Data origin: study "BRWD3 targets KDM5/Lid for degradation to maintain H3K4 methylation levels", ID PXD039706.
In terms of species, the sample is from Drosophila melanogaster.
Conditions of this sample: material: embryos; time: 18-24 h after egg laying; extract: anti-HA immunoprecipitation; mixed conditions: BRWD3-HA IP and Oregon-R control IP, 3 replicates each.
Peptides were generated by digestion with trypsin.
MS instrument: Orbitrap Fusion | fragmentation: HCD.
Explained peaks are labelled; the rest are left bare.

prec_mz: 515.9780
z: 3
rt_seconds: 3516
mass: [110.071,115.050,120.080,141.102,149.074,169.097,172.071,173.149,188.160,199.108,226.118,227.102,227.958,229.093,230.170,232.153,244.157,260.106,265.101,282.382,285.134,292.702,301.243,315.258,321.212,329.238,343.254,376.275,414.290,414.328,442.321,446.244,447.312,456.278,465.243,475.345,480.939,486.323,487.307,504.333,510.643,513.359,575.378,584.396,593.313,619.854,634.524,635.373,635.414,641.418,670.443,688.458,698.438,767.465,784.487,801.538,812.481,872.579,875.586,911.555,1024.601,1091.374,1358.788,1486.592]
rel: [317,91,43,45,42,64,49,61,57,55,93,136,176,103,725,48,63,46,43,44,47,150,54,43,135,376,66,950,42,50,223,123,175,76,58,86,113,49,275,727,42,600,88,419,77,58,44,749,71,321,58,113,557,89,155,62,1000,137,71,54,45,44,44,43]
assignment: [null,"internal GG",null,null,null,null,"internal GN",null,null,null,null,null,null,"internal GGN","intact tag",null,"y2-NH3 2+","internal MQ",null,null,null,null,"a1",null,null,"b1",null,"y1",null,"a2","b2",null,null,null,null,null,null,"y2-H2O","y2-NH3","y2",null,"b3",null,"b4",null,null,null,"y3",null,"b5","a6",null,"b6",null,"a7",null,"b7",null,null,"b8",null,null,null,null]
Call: [+229.1629]-VIAAGGNVMQK[+229.1629]
ID confidence: secure
Could also be: none
Chemical formula: C62[13C]8H122N16[15N]2O18S; Monoisotopic mass: 1544.9114 Da; Precursor mass error: +0.5 ppm; Matched intensity: 70%; Bonds covered: 10 of 10; Source protein: Unconventional myosin ID (Myo31DF, Q23978); Residues: 315-325; Observed mass: 1544.912 Da